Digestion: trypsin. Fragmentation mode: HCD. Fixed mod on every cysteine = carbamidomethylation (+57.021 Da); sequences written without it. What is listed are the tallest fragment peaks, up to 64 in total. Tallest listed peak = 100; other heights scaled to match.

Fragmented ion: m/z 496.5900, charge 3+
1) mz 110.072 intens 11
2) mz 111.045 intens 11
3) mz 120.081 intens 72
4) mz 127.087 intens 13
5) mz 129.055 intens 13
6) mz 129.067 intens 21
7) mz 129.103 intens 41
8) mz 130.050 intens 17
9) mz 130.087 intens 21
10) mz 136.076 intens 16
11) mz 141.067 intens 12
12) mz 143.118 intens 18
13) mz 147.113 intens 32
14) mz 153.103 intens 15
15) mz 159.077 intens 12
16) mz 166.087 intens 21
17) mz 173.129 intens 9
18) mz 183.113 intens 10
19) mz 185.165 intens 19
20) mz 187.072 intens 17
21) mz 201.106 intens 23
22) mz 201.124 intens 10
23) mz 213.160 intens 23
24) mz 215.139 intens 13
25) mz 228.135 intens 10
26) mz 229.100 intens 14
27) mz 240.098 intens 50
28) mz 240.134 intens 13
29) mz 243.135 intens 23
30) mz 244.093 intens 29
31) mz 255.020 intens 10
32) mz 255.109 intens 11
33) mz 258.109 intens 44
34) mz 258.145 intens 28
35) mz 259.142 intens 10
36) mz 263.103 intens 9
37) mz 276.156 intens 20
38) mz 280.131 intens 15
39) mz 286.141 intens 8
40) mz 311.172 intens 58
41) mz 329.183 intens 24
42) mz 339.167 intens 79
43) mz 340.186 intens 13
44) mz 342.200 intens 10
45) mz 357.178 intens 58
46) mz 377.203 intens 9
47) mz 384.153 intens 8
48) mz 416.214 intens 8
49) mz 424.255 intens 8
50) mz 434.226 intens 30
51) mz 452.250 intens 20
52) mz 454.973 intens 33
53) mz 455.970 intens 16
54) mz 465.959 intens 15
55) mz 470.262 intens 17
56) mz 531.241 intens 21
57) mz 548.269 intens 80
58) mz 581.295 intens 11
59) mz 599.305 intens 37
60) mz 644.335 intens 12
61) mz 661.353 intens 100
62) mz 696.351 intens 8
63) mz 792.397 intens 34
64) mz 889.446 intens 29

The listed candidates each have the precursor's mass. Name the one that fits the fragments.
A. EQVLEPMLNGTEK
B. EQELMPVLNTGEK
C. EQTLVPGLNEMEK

Pick A, EQVLEPMLNGTEK.

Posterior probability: 0.90
Fragment annotation: 661.353 [y6], 548.269 [y5], 339.167 [b3-H2O], 357.178 [b3], 240.098 [b2-H2O], 258.109 [b2], 129.103 [y1-H2O], 599.305 [b5], 792.397 [y7], 147.113 [y1], 434.226 [y4], 889.446 [y8], 258.145 [y2-H2O], 329.183 [a3], 213.160 [int. VL], 243.135 [int. LE], 201.106 [int. PM-CO], 130.087 [y1-NH3], 531.241 [y5-NH3], 452.250 [b4-H2O], 276.156 [y2], 185.165 [int. VL-CO], 470.262 [b4], 229.100 [int. PM], 340.186 [int. LEP], 215.139 [int. LE-CO], 159.077 [int. GT], 141.067 [int. GT-H2O], 581.295 [b5-H2O], 228.135 [int. QV], 342.200 [int. VLE], 377.203 [y3], 416.214 [y4-H2O], 696.351 [b6]